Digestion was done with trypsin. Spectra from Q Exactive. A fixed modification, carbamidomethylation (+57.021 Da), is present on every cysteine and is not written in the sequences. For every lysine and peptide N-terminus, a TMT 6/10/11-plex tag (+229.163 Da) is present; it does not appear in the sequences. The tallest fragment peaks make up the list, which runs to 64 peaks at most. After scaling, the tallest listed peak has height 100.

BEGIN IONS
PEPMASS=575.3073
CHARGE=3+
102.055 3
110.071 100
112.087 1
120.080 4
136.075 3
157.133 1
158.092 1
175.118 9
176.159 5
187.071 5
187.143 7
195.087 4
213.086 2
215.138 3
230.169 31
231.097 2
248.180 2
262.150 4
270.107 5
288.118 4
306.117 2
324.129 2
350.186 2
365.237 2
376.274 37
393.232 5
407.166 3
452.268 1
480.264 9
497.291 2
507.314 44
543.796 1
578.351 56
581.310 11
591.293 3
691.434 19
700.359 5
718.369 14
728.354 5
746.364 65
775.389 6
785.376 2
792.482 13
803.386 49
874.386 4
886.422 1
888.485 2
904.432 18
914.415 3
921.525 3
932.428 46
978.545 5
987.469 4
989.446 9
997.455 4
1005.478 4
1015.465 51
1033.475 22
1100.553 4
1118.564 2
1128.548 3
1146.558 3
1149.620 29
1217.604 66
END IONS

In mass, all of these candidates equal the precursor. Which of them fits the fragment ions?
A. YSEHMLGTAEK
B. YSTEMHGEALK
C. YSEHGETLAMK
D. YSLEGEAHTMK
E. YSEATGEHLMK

Choice C, YSEHGETLAMK.

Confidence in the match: 0.99
Ion assignments:
102.055	Imm-E
110.071	Imm-H
136.075	Imm-Y
187.071	internal GE
187.143	internal TL-28
195.087	internal HG
213.086	internal ET-18
215.138	internal TL
230.169	intact tag
231.097	internal ET
270.107	internal GET-18
288.118	internal GET
306.117	internal EHG-18
324.129	internal EHG
365.237	a1
376.274	y1
393.232	b1
452.268	a2
480.264	b2
507.314	y2
578.351	y3
581.310	a3
591.293	b3-18
691.434	y4
718.369	a4
728.354	b4-18
746.364	b4
775.389	a5
785.376	b5-18
792.482	y5
803.386	b5
904.432	a6
914.415	b6-18
921.525	y6
932.428	b6
978.545	y7
1005.478	a7
1015.465	b7-18
1033.475	b7
1118.564	a8
1128.548	b8-18
1146.558	b8
1217.604	b9